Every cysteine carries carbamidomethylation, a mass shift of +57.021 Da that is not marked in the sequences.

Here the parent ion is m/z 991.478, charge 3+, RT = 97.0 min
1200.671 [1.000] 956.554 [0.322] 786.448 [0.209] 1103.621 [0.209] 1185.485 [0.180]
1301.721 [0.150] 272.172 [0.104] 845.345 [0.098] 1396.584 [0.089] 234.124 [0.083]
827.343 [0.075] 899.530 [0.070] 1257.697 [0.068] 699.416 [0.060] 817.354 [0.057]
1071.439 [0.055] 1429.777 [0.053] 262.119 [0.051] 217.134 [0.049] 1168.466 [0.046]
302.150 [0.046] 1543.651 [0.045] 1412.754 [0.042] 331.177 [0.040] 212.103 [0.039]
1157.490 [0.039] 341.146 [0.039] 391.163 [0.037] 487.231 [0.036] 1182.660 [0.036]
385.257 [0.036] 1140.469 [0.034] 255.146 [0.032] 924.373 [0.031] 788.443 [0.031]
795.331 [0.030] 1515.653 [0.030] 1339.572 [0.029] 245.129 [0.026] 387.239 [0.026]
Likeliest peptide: NFESETHPENPGGFQTPFGLSSNLLPR [99%]
Monoisotopic mass: 2971.4100 Da | Share of listed intensity explained: 90%
Fragment ions: 272.17 [y2] | 385.26 [y3] | 699.42 [y6] | 786.45 [y7] | 899.53 [y8] | 956.55 [y9] | 1103.62 [y10] | 1200.67 [y11] | 1301.72 [y12] | 1429.78 [y13] | 262.12 [b2] | 391.16 [b3] | 845.35 [b7] | 1071.44 [b9] | 1185.49 [b10] | 1396.58 [b13] | 1543.65 [b14] | 255.15 [y2-NH3] | 1182.66 [y11-H2O] | 1412.75 [y13-NH3] | 1168.47 [b10-NH3] | 234.12 [a2] | 817.35 [a7] | 1157.49 [a10] | 1515.65 [a14] | 212.10 [int. NP] | 217.13 [int. PF-CO] | 245.13 [int. PF] | 302.15 [int. PFG] | 341.15 [int. PEN] | 487.23 [int. PGGFQ]

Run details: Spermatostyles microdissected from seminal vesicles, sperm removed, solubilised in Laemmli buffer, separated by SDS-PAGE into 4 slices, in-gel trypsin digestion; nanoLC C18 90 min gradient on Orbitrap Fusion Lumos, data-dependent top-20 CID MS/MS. The peptides come from proteins digested with trypsin. Run on Orbitrap Fusion Lumos.